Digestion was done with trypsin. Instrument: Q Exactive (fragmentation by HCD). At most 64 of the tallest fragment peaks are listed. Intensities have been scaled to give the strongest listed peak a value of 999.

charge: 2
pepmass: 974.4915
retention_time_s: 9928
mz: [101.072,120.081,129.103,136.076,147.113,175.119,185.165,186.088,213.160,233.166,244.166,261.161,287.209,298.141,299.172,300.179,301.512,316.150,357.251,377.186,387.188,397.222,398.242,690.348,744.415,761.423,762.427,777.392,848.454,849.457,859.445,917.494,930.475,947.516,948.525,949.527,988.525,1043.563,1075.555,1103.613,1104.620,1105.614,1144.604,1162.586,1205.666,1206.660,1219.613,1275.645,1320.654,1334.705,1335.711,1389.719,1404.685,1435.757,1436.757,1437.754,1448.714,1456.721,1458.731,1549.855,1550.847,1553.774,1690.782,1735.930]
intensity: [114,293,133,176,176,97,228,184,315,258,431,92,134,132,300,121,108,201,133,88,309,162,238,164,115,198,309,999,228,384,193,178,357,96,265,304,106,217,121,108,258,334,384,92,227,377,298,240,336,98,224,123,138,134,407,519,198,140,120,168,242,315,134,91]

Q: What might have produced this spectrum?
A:
1. DSLALQTGSSAGGISEWLR (confidence 99%)

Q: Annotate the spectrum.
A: 101.072: imm. Q; 175.119: y1; 298.141: b3-H2O; 316.150: b3; 387.188: b4; 917.494: y8; 988.525: y9; 1075.555: y10; 1162.586: y11; 1219.613: y12; 1320.654: y13; 1448.714: y14
Probably mixed in: VLGQLTETGVVSPEQFIK (2+), giving 147.113: y1; 213.160: b2; 398.242: b4; 761.423: y6; 848.454: y7; 947.516: y8; 1103.613: y10